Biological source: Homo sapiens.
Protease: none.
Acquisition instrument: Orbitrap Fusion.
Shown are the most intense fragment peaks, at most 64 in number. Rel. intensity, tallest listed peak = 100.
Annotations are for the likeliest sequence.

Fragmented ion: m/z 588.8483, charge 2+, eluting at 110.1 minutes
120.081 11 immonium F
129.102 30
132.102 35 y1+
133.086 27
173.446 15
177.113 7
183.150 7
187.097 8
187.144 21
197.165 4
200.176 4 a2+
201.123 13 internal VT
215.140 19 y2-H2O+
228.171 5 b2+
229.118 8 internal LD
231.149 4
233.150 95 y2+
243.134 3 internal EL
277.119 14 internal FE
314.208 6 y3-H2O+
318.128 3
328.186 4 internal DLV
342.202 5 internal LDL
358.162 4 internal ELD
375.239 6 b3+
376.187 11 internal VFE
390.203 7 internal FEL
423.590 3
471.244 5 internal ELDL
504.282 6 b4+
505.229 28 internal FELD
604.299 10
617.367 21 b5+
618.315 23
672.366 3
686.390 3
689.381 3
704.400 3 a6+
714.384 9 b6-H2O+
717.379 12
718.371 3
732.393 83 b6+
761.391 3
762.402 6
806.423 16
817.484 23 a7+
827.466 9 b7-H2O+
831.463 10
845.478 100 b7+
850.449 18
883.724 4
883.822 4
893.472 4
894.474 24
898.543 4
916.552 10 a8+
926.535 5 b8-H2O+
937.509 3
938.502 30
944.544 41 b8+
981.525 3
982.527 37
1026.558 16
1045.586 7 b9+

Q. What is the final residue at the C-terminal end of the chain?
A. Residue: leucine or isoleucine (L/I).

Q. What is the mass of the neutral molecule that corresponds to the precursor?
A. Subtract 1.00728 from the m/z and multiply the result by 2: 1175.682 Da.

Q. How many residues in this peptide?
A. Peptide length = 10 residues.

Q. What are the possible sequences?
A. KVFELDLVTL
Reliability: very strong, 99%

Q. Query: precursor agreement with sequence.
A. The expected m/z is 588.8474, making the error +1.6 ppm.

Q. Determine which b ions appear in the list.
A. b2, b3, b4, b5, b6, b7, b8 and b9.

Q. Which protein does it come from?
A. Centromere protein F (CENPF, P49454), residues 2199 to 2208.

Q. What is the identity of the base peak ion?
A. At m/z 845.478: b7+, corresponding to the first 7 residues (KVFELDL), charge 1+.